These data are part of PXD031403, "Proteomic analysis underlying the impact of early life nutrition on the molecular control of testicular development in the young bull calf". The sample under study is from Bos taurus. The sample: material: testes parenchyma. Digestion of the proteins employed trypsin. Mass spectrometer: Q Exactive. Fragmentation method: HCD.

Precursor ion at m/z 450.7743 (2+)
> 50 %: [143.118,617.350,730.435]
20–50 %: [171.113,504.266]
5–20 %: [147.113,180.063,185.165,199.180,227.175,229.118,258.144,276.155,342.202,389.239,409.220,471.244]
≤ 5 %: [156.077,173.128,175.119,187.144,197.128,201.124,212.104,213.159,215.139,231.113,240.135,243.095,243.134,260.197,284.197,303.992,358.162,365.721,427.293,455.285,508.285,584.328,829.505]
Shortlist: {"AVILDLEK": 0.99}
Mods: none | Explained intensity: 89% | Bonds covered: 7 of 7 | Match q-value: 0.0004 | Organism: Bos taurus | Measured neutral mass: 899.534 Da | Order not shown by the fragments: none
Peak assignments: y1 147.11 | y2 276.16 | y3 389.24 | y4 504.27 | y5 617.35 | y6 730.44 | y6^2 365.72 | y7 829.51 | b2 171.11 | b3 284.20 | y2-18 258.14 | a2 143.12 | VI-28 internal 185.17 | IL-28 internal 199.18 | LD-28 internal 201.12 | VI internal 213.16 | LE-28 internal 215.14 | IL internal 227.18 | LD internal 229.12 | LE internal 243.13 | ILD internal 342.20 | DLE internal 358.16 | ILDL internal 455.29 | LDLE internal 471.24